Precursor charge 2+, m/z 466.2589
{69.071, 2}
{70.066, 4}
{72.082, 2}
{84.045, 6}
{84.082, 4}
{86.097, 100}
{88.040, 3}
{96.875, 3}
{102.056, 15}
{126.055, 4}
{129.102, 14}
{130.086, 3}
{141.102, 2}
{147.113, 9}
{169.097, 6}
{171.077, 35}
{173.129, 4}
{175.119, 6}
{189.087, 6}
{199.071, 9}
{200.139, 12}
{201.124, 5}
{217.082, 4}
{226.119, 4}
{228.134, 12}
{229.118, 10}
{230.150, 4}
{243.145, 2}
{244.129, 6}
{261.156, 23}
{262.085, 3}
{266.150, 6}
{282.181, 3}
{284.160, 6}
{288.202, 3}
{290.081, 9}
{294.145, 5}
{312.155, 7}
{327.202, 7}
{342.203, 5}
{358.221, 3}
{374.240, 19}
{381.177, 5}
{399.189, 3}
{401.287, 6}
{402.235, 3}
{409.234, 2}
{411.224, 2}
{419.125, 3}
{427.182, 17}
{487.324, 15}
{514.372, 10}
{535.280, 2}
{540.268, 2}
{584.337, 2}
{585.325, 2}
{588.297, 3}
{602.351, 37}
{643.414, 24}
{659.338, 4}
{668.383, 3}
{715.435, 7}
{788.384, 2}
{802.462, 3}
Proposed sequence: ESIDLLNK
Chance of being right: 99%
Next best: nothing close
Calculated monoisotopic mass: 930.5022 Da; Precursor error: +1.1 ppm; Explained intensity: 66%; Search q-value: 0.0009; Neutral mass: 930.503 Da
Fragment matches:
* 84.045 = imm. E-H2O
* 84.082 = imm. K-NH3
* 86.097 = imm. L/I
* 88.040 = imm. D
* 102.056 = a1
* 129.102 = y1-H2O
* 130.086 = y1-NH3
* 147.113 = y1
* 173.129 = SI-CO internal
* 189.087 = a2
* 199.071 = b2-H2O
* 200.139 = LN-CO internal
* 201.124 = SI internal
* 217.082 = b2
* 228.134 = LN internal
* 229.118 = ID internal
* 243.145 = y2-H2O
* 244.129 = y2-NH3
* 261.156 = y2
* 312.155 = b3-H2O
* 342.203 = IDL internal
* 358.221 = y6^2+
* 374.240 = y3
* 427.182 = b4-H2O
* 487.324 = y4
* 540.268 = b5-H2O
* 584.337 = y5-H2O
* 585.325 = y5-NH3
* 602.351 = y5
* 715.435 = y6
* 802.462 = y7

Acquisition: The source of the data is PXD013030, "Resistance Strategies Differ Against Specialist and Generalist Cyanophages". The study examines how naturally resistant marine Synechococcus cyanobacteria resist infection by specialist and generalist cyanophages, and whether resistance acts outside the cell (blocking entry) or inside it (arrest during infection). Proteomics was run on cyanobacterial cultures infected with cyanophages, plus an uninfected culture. The proteins had been digested by trypsin. Instrument used: Q Exactive. Fragmentation used: HCD.